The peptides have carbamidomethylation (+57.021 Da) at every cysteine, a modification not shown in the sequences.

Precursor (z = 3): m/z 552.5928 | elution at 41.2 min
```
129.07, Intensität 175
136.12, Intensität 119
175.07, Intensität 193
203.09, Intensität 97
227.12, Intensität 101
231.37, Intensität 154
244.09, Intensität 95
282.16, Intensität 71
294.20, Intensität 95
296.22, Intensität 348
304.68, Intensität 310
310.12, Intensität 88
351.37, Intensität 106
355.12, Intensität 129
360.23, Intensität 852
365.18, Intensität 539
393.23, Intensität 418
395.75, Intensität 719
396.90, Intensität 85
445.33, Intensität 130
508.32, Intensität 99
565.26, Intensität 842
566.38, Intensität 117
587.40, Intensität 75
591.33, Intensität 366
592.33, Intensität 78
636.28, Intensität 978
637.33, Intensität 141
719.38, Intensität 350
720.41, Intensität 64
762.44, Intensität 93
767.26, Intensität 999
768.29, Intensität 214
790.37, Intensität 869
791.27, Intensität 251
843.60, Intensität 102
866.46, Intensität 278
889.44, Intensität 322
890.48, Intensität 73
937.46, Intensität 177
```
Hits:
* HGVAPEQAVMAGDSMR (99%)
Modified residues: none | Intensity explained: 84% | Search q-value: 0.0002 | Observed mass: 1654.757 Da | Stretches of unproven order: H1-V3, P5-E6, S14-M15
Fragment ions:
```
129.07, Intensität 175 <?>
136.12, Intensität 119 <?>
175.07, Intensität 193 <y1>
203.09, Intensität 97 <?>
227.12, Intensität 101 <?>
231.37, Intensität 154 <?>
244.09, Intensität 95 <?>
282.16, Intensität 71 <?>
294.20, Intensität 95 <b3>
296.22, Intensität 348 <b6^2+>
304.68, Intensität 310 <?>
310.12, Intensität 88 <?>
351.37, Intensität 106 <?>
355.12, Intensität 129 <?>
360.23, Intensität 852 <b7^2+>
365.18, Intensität 539 <b4>
393.23, Intensität 418 <y3>
395.75, Intensität 719 <b8^2+>
396.90, Intensität 85 <?>
445.33, Intensität 130 <b9^2+>
508.32, Intensität 99 <y4>
565.26, Intensität 842 <y5>
566.38, Intensität 117 <y5 13C>
587.40, Intensität 75 <?>
591.33, Intensität 366 <b6>
592.33, Intensität 78 <b6 13C>
636.28, Intensität 978 <y6>
637.33, Intensität 141 <y6 13C>
719.38, Intensität 350 <b7>
720.41, Intensität 64 <b7 13C>
762.44, Intensität 93 <?>
767.26, Intensität 999 <y7>
768.29, Intensität 214 <y7 13C>
790.37, Intensität 869 <b8>
791.27, Intensität 251 <b8 13C>
843.60, Intensität 102 <?>
866.46, Intensität 278 <y8>
889.44, Intensität 322 <b9>
890.48, Intensität 73 <b9 13C>
937.46, Intensität 177 <y9>
```

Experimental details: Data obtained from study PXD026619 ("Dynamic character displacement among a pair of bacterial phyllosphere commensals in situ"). Organisms in this study: Rhizobium sp. Leaf68 and Sphingomonas sp. Leaf257. Digestion of the proteins employed trypsin. The spectra come from Orbitrap Fusion, and fragmentation was by HCD. The fragment scans are low resolution (about ±0.5 m/z).